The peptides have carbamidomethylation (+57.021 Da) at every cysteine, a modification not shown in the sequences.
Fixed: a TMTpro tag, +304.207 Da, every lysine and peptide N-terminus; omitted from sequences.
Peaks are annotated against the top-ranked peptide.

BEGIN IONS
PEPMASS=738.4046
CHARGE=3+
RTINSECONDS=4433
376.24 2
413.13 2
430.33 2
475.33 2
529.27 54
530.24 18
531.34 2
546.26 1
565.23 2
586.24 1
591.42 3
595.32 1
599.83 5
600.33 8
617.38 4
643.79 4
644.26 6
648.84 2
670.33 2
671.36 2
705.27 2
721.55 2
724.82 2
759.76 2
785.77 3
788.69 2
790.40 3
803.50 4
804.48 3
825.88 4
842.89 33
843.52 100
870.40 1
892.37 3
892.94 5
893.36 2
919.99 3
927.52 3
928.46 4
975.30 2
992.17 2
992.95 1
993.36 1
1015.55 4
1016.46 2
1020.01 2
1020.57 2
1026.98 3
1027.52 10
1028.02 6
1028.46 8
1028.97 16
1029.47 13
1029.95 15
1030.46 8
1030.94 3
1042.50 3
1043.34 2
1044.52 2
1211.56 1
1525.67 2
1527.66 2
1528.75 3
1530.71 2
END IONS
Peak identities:
- y4+, 430.33
- y5+ +V, 529.27
- y6+ +D, 644.26
- y9+ +ALV, 927.52
- y10+ +D, 1042.50
- y11++ +R, 599.83
- b1+ +A, 376.24
- b2+ +V, 475.33
- b4+ +AA, 617.38
- b5+ +W, 803.50
- b7+ +PD, 1015.55
- b9++ +RD, 643.79
- b13++, 842.89
- b14++ +V, 892.94
- b17++ +PTG, 1020.01
- y5+ iso1, 530.24
- b5+ iso1, 804.48
- b7+ iso1, 1016.46
Leading candidate: AVAAWPDRDALVDVPTGR
Certainty: 0.99
Modified residues: only the fixed ones | Molecular formula: C92[13C]7H158N26[15N]2O29 | Error: -0.2 ppm | Intensity explained: 37% | Bond coverage: 11 of 17 | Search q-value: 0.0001 | From protein: Acetoacetyl-CoA synthetase / Long-chain-fatty-acid--CoA ligase (KY5_6528, A0A291QJ60) | Residues: 39-56 | Species: Streptomyces formicae | Precursor neutral mass: 2212.192 Da | Order not shown by the fragments: P6-D7, A10-V12, P15-G17

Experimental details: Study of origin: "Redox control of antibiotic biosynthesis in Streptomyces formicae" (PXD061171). The sample was obtained from Streptomyces formicae. Recorded for this sample: material: whole-cell biomass; medium: SFM agar; time: 5 days growth. Peptides were produced with trypsin as the protease. Peptides were fragmented with CID and the spectra were recorded on Orbitrap Eclipse. Low-resolution MS/MS; allow 0.5 m/z on fragment masses.